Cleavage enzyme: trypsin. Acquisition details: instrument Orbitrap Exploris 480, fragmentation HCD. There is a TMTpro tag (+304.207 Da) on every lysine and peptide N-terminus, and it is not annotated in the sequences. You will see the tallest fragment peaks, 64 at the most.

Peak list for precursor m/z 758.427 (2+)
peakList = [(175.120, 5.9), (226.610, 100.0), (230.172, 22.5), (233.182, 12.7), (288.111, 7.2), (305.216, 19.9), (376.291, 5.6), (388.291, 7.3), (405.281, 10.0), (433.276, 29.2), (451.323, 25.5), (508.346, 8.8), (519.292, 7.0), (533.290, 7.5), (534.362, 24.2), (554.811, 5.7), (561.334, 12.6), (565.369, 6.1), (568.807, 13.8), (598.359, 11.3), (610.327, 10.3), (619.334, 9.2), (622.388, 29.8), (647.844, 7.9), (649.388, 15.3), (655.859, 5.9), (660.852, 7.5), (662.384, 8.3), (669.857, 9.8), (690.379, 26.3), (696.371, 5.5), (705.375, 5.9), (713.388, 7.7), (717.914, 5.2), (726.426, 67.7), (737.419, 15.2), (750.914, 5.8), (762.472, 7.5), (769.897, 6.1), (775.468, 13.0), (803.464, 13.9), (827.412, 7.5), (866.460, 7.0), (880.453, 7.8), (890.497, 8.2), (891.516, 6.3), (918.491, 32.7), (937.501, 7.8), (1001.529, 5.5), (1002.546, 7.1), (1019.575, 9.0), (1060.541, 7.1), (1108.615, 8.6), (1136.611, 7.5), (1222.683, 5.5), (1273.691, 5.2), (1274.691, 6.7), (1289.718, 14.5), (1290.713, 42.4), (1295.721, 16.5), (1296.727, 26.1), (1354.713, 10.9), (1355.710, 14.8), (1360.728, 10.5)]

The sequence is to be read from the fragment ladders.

A precursor at m/z 758.427 with charge 2+ means a neutral mass of 1514.839 Da.

The y ions, taken from the C-terminus, build up from water plus a proton (19.018):
y1 451.323: +432.305 = K(+304.21)
y2 598.359: +147.036 = M(+15.99)
y3 713.388: +115.029 = D
End of the y ladder to MH+: 802.46 = a gap that this step does not resolve

Reading the b ions from the N-terminus, with a proton (1.007) as the start:
b1 433.276: +432.269 = Q with the terminal +304.21
b2 561.334: +128.058 = Q
b3 690.379: +129.045 = E
b4 803.464: +113.085 = L/I
b5 918.491: +115.027 = D
What remains between the final b ion and the whole peptide (MH+, less water)? 579.35 = a gap that could be K(+304.21) + M(+15.99)

The spectrum matches QQEIDM(ox)K, whose calculated mass is 1514.826 Da. The steps do not tell L from I, so the letters chosen there are not shown by the ladders.

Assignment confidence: near certain
Identified fragments:
451.323 → y1
598.359 → y2
713.388 → y3
433.276 → b1
561.334 → b2
690.379 → b3
803.464 → b4
918.491 → b5
534.362 → y2-CH4SO
649.388 → y3-CH4SO
762.472 → y4-CH4SO
891.516 → y5-CH4SO
937.501 → y5-H2O
1019.575 → y6-CH4SO
533.290 → y6-H2O²⁺
1001.529 → b6-CH4SO
405.281 → a1
662.384 → a3
775.468 → a4
890.497 → a5
726.426 → prec-CH4SO²⁺
305.216 → intact tag